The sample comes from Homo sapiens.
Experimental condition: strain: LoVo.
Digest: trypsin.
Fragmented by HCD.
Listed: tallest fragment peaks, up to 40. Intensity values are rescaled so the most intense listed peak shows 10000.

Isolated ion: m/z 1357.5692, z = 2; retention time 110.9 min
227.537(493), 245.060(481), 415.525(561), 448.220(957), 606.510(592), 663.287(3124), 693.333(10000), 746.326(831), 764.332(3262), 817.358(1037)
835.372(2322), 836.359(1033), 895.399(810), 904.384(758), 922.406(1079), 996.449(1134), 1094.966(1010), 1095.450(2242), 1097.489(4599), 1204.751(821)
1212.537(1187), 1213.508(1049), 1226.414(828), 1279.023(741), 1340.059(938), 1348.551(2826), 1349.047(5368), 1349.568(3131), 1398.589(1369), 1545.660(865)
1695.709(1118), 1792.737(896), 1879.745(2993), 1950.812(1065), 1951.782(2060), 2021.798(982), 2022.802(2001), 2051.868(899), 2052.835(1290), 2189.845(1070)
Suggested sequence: SAYGFHTASSC[Carbamidomethyl]FWDTTSDGTC[Carbamidomethyl]TVR
Posterior probability: 0.99
Other possibilities: none in contention
Modifications: carbamidomethylation on C11 and carbamidomethylation on C21
Backbone bonds with an ion: 12 of 23
Protein match: Dynein light chain Tctex-type 3 (DYNLT3, P51808)
Protein positions: 74-97
Organism: Homo sapiens
Stretches of unproven order: S1-F5, S10-C11, S17-D18, G19-R24
Fragment assignments:
227.537(493) [n/a], 245.060(481) [n/a], 415.525(561) [n/a], 448.220(957) [n/a], 606.510(592) [n/a], 663.287(3124) [b(6)], 693.333(10000) [y(6)], 746.326(831) [b(7)-H2O], 764.332(3262) [b(7)], 817.358(1037) [b(8)-H2O]
835.372(2322) [b(8)], 836.359(1033) [n/a], 895.399(810) [y(8)], 904.384(758) [b(9)-H2O], 922.406(1079) [b(9)], 996.449(1134) [y(9)], 1094.966(1010) [y(19)²⁺], 1095.450(2242) [n/a], 1097.489(4599) [y(10)], 1204.751(821) [n/a]
1212.537(1187) [y(11)], 1213.508(1049) [n/a], 1226.414(828) [n/a], 1279.023(741) [n/a], 1340.059(938) [n/a], 1348.551(2826) [precursor-H2O²⁺], 1349.047(5368) [precursor-NH3²⁺], 1349.568(3131) [n/a], 1398.589(1369) [y(12)], 1545.660(865) [y(13)]
1695.709(1118) [n/a], 1792.737(896) [y(15)], 1879.745(2993) [y(16)], 1950.812(1065) [y(17)], 1951.782(2060) [n/a], 2021.798(982) [b(18)], 2022.802(2001) [b(18)+i], 2051.868(899) [y(18)], 2052.835(1290) [n/a], 2189.845(1070) [n/a]